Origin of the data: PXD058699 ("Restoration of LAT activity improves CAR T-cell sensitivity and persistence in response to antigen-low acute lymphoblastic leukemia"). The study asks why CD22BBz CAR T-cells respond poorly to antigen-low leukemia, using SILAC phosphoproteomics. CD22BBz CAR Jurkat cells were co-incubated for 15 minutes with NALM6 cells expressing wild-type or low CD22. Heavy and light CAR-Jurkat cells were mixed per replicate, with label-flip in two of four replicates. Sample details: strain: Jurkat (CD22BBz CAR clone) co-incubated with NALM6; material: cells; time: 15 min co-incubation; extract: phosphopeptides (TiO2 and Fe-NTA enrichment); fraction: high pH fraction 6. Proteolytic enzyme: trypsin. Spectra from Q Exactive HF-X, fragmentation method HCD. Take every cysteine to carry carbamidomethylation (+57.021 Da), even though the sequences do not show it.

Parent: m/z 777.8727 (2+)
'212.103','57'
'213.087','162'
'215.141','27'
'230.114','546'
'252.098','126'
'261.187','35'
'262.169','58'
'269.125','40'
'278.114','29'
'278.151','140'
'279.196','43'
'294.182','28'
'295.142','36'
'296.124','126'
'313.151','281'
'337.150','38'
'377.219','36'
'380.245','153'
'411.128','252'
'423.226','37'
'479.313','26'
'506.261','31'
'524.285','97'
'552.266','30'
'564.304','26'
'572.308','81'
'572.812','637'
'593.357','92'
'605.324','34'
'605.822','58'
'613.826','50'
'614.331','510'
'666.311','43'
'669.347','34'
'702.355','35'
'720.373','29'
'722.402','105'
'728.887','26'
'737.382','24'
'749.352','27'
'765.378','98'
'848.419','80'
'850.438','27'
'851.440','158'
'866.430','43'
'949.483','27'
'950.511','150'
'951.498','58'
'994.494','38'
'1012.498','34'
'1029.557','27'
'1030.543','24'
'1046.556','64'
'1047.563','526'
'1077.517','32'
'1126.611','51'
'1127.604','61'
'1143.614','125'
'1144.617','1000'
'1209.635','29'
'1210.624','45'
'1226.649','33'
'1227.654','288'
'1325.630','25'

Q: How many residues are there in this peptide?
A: The peptide is 13 residues long.

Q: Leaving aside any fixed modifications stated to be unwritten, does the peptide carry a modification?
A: Yes, it carries phosphorylation on T3 and a SILAC label on K13.

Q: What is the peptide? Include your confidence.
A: TQT[Phospho]PPVEENVTQK[Label:2H(4)], probability 99%

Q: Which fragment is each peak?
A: y10+ (1144.617), y10++ (572.812), b2+ (230.114), y9+ (1047.563), y11-H3PO4++ (614.331), y11-H3PO4+ (1227.654), b3-H3PO4+ (313.151), b3+ (411.128), b2-NH3+ (213.087), y7+ (851.440), y3+ (380.245), y8+ (950.511), y6+ (722.402), y9++ (524.285), y5+ (593.357), y10-H2O+ 13C (1127.604), y2-NH3+ (262.169), b2-H2O+ (212.103), y10-H2O+ (1126.611), y2+ (279.196), int. PPVEEN (666.311), int. PPVE (423.226), y2-H2O+ (261.187), b10-H3PO4+ (1077.517), int. PPVEE (552.266), int. PPV (294.182), y9-H2O+ (1029.557), precursor-H3PO4++ (728.887), y4+ (479.313), y10-NH3++ (564.304), y11+ (1325.630), y9-NH3+ (1030.543)

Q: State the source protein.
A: tRNA N(3)-cytidine methyltransferase METTL2B (METTL2B, Q6P1Q9), residues 152 to 164.

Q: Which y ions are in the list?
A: y2, y3, y4, y5, y6, y7, y8, y9, y10 and y11.

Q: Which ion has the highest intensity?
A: For m/z 1144.617, the assignment is y10+: the last 10 residues (PPVEENVTQK), charge 1+.